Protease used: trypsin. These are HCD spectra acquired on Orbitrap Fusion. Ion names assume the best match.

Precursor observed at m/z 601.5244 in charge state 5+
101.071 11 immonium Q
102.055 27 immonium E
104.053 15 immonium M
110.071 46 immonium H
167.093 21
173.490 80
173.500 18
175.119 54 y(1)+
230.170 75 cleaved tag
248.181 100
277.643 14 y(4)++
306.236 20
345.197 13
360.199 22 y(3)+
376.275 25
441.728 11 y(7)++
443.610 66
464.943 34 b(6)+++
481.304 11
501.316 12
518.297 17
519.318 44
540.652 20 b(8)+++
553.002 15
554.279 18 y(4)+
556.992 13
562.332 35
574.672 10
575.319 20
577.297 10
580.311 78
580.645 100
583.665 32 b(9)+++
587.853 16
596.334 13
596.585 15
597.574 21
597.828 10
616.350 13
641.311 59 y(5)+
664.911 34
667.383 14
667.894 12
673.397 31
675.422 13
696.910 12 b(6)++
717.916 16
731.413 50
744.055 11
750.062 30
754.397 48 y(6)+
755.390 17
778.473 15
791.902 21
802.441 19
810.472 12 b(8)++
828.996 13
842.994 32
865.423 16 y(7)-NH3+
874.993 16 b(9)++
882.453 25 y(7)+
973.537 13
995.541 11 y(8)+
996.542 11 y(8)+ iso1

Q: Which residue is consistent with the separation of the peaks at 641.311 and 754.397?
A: Difference 113.086, in line with leucine or isoleucine (L/I) (residue mass 113.084).

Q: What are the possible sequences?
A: [+229.1629]-K[+229.1629]K[+229.1629]M[+15.9949]EGDLNEMEIQLSH[+57.0215]ANR (0.90)

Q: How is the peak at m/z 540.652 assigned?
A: Identity of m/z 540.652: b(8)+++ - the first 8 residues (KKMEGDLN), charge 3+.

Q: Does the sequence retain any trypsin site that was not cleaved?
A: 2, located after K1 and K2.

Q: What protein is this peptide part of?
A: Myosin-7 (MYH7, P79293), residues 1616 to 1634; the same sequence is also encoded elsewhere (other genes: 17).